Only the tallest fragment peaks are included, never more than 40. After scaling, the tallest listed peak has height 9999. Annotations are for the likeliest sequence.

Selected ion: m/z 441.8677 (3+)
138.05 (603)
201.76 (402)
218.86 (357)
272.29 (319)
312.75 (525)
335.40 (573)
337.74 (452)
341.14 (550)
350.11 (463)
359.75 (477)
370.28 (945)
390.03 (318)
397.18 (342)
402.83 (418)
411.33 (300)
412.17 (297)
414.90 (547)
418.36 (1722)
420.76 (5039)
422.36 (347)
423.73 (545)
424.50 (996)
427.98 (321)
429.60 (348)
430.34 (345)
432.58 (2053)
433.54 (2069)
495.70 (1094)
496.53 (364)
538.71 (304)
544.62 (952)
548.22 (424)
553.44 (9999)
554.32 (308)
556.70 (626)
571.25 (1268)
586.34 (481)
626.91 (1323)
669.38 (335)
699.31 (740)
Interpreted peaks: y5^2+ at 337.74, y10^3+ at 418.36, y8^2+ at 495.70, y9^2+ at 553.44, y10^2+ at 626.91
Putative peptide: AM(+15.99)DSNDLEKER
Confidence: 0.99
PTMs: oxidation on M2
Chemical formula: C51H86N16O23S
Theoretical neutral mass: 1322.5772 Da
Protein match: Large ribosomal subunit assembly factor BipA (bipA, A0A2T5IRC9)
Residues: 44-54
Order not shown by the fragments: S4-D6, L7-R11

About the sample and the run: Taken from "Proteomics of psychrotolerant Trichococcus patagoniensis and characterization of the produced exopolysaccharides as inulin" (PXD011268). The sample was prepared from Trichococcus patagoniensis. Recorded for this sample: strain: DSM 18806T; material: cells; treatment: growth at 0 °C; extract: French press lysate, in-gel tryptic digest; fraction: gel slice b. Cleaved with trypsin. Peptides were fragmented with CID and the spectra were recorded on LTQ Orbitrap. The fragment scans are low resolution (about ±0.5 m/z).